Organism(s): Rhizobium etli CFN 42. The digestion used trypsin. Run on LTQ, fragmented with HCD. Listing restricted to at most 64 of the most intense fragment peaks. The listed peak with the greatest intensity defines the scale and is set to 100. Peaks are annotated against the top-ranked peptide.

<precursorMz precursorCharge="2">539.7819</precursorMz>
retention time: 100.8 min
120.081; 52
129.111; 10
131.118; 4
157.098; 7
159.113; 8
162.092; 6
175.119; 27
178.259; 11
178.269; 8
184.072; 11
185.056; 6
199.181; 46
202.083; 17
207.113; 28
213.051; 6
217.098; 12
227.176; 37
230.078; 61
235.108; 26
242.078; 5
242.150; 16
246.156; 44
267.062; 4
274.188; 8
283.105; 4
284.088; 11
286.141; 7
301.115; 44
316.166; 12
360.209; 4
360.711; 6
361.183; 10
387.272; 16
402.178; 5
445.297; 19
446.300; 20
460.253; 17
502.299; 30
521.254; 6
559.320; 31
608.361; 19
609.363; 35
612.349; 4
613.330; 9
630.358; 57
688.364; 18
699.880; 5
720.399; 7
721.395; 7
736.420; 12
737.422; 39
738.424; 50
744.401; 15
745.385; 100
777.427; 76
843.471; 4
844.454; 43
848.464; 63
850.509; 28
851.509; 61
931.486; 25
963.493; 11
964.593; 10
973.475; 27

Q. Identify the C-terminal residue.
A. Arginine, i.e. R.

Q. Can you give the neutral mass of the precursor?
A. Subtract 1.00728 from the m/z and multiply the result by 2: 1077.549 Da.

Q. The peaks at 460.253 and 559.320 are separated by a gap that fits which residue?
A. A residue mass of 99.068, that of valine (V), matches the observed gap of 99.067.

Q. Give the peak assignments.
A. {"y7": 745.385, "imm F": 120.081, "y2": 246.156, "y8": 844.454, "y5": 559.320, "a2": 207.113, "y1": 175.119, "b2": 235.108, "y9": 931.486, "y6": 688.364, "y4": 460.253, "b2-H2O": 217.098, "b3-H2O": 316.166, "y3": 361.183, "internal VGQ[+0.9840]": 286.141}

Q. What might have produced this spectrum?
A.
  FSVGQ[+0.9840]VVDAR: near certain

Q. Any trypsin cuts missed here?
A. None.